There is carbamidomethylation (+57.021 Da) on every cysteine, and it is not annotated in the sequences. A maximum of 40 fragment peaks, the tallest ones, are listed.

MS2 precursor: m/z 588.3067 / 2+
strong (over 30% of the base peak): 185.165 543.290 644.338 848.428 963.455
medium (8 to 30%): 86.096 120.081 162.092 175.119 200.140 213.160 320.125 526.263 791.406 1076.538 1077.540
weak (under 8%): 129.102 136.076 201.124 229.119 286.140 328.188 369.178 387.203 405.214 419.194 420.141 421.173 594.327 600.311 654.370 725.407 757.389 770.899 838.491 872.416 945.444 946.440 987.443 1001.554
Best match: VLDGFTPE[+14.0157]QR - 85%; or something else - 15%
Modifications: methylation on E8; Chemical formula: C52H82N14O17; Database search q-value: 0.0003; Residues whose order the peaks leave open: P7-Q9
Interpreted peaks: 175.119 -> y1; 543.290 -> y4; 644.338 -> y5; 791.406 -> y6; 848.428 -> y7; 963.455 -> y8; 1076.538 -> y9; 213.160 -> b2; 328.188 -> b3; 526.263 -> y4-NH3; 387.203 -> y6-H2O^2; 945.444 -> y8-H2O; 185.165 -> a2; 201.124 -> int LD-CO; 229.119 -> int LD; 286.140 -> int LDG; 320.125 -> int DGF; 369.178 -> int PE[+14.0157]Q; 421.173 -> int DGFT; 86.096 -> imm. L/I; 120.081 -> imm. F; 946.440 -> y8-H2O 13C; 1077.540 -> y9 13C

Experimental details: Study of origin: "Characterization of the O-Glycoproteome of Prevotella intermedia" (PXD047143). Sample source (organism): Prevotella intermedia ATCC 25611 = DSM 20706. Conditions of this sample: strain: ATCC 25611. The proteins had been digested by trypsin. Instrument of acquisition: Orbitrap Fusion Lumos.